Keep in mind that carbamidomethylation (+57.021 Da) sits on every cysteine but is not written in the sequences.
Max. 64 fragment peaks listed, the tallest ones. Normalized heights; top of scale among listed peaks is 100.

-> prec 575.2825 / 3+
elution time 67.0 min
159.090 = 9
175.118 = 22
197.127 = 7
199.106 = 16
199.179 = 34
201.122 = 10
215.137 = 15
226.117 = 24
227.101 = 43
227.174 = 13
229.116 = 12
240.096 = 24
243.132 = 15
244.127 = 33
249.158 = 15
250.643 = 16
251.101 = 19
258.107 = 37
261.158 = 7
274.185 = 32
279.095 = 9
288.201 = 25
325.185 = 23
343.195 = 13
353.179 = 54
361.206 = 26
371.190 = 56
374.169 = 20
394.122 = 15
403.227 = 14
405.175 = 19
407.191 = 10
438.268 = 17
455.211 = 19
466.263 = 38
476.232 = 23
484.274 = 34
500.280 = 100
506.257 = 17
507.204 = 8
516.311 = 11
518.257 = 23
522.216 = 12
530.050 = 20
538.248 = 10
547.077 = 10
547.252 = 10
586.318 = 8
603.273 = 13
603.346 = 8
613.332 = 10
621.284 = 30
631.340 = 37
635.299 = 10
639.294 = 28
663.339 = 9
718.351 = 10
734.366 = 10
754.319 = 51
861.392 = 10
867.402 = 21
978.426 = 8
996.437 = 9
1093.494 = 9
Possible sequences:
  EQIIFPEIDYDKVD, 99%
Formula: C79H118N16O27 | Calculated monoisotopic mass: 1722.8352 Da | Error: -5.5 ppm | Precursor neutral mass: 1722.826 Da | Peptide ends: one end was not made by the enzyme | Stretches of unproven order: E1-Q2, K12-D14
Fragment assignments: b2-H2O = 240.096, b2 = 258.107, a3 = 343.195, b3-H2O = 353.179, y3 = 361.206, b3 = 371.190, internal FPE = 374.169, internal DYD = 394.122, internal YDK = 407.191, internal PEID = 455.211, b4-H2O = 466.263, y4 = 476.232, b4 = 484.274, internal YDKV = 506.257, internal IDYD = 507.204, internal DYDK = 522.216, y9-H2O^2 = 538.248, y9^2 = 547.252, a5 = 603.346, b5-H2O = 613.332, y5-H2O = 621.284, b5 = 631.340, y5 = 639.294, y6 = 754.319, y7 = 867.402, y8-H2O = 978.426, y8 = 996.437, y9 = 1093.494

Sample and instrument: The protein sample was treated with trypsin for digestion. The fragmentation method was HCD, and the measurements were made on Orbitrap Fusion Lumos.